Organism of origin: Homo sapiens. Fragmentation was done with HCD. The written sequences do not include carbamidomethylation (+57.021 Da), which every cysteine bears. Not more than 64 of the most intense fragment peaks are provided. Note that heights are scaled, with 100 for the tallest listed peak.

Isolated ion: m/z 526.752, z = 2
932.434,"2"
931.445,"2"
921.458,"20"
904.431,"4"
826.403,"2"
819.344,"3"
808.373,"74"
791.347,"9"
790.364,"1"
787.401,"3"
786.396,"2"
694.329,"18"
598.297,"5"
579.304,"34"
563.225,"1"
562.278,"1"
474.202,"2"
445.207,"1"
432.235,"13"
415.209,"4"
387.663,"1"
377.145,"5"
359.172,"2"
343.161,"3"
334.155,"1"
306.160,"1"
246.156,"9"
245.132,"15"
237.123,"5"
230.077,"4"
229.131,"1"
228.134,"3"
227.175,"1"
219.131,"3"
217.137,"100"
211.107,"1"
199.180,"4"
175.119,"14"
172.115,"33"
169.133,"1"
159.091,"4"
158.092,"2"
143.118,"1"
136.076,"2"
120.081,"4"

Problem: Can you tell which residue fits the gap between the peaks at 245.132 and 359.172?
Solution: It works out to 114.040, which fits asparagine (N) (residue mass 114.043).

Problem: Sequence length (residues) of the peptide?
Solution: It has 8 residues.

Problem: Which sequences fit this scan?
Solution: MLNDFWAR
Confidence: 99%
Other contenders: none close

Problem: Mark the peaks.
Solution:
mz,ion
175.119,y1
246.156,y2
432.235,y3
579.304,y4
694.329,y5
808.373,y6
921.458,y7
245.132,b2
359.172,b3
474.202,b4
158.092,y1-NH3
229.131,y2-NH3
415.209,y3-NH3
562.278,y4-NH3
790.364,y6-H2O
791.347,y6-NH3
904.431,y7-NH3
217.137,a2
228.134,internal LN
230.077,internal ND
306.160,internal FW-CO
334.155,internal FW
343.161,internal LND
377.145,internal NDF
563.225,internal NDFW
120.081,immonium F
159.091,immonium W

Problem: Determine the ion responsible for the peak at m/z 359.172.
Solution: The signal at m/z 359.172 is annotated b3: the first 3 residues (MLN), charge 1+.

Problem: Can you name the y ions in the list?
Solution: y1, y2, y3, y4, y5, y6 and y7.

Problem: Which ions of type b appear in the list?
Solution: b2, b3 and b4.